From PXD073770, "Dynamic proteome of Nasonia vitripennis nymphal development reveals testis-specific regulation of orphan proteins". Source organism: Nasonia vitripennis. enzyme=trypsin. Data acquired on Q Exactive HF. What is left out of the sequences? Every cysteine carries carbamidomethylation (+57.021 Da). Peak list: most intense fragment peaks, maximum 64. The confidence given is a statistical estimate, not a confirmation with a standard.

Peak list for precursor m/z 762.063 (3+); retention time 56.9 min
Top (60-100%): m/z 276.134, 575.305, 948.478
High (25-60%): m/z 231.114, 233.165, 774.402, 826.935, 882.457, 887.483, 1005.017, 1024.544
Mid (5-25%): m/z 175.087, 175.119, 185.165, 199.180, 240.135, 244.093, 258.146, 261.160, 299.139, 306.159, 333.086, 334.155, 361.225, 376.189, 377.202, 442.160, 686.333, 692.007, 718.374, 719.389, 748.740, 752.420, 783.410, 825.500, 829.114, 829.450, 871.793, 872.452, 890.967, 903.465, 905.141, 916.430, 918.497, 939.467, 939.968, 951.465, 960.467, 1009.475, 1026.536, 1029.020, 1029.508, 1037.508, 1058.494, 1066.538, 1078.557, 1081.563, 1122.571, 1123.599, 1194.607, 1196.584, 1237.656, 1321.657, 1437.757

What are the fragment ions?
377.20 is y3, 575.31 is y5, 774.40 is y7, 887.48 is y8, 1024.54 is y9, 1123.60 is y10, 1237.66 is y11, 1437.76 is y13, 719.39 is y13^2, 783.41 is y14^2, 826.94 is y15^2, 890.97 is y16^2, 948.48 is y17^2, 1078.56 is y19^2, 276.13 is b3, 1005.02 is b19^2, 258.15 is y2-H2O, 231.11 is y4-NH3^2, 686.33 is y6-NH3, 882.46 is y16-NH3^2, 939.47 is y17-H2O^2, 939.97 is y17-NH3^2, 916.43 is b9-H2O, 1029.51 is b10-H2O, 233.17 is FI-CO internal, 244.09 is DQ internal, 261.16 is FI internal, 376.19 is FID internal

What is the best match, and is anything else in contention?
{"GAFIDQSQSLNVHIAQPTTEK": 0.90}